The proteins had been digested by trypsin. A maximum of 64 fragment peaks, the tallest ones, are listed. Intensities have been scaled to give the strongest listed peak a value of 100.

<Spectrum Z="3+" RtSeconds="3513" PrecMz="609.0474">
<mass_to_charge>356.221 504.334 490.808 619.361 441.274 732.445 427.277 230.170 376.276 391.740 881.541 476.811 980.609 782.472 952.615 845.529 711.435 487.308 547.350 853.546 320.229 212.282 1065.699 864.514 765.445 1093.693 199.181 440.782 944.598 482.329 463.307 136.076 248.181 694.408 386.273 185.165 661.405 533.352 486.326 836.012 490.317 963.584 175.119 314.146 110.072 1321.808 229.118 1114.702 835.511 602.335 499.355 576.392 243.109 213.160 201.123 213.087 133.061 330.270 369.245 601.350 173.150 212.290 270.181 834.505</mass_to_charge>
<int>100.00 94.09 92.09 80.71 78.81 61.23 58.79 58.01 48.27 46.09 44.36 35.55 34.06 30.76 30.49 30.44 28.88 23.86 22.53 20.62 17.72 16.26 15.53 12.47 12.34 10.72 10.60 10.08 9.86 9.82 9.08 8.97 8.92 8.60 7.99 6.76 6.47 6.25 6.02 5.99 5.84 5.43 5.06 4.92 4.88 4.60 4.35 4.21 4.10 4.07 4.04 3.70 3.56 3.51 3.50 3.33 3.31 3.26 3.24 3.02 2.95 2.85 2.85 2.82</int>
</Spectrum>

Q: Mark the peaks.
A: y1 376.28, y2 504.33, y3 619.36, y4 732.45, y5 845.53, y6 944.60, y8 1114.70, b1 386.27, b2 499.36, b4 711.44, b4^2 356.22, b5 782.47, b5^2 391.74, b6 881.54, b6^2 441.27, b7 980.61, b7^2 490.81, b8 1093.69, b8^2 547.35, b10 1321.81, b10^2 661.41, y2-H2O 486.33, y2-NH3 487.31, y3-H2O 601.35, y3-NH3 602.34, b2-NH3 482.33, b4-NH3 694.41, b5-NH3 765.45, b6-NH3 864.51, b7-NH3 963.58, a6 853.55, a7 952.62, a8 1065.70, internal VI-CO 185.17, internal ID-CO 201.12, internal PD 213.09, internal VI 213.16, internal ID 229.12, internal AVV 270.18, whole tag 230.17

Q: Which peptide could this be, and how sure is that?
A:
#1 (+229.16)-RLPDAVVIIDQK(+229.16) (almost certain, 99%)

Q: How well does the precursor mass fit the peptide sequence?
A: m/z calculated: 609.0486. Resulting error: -1.9 ppm.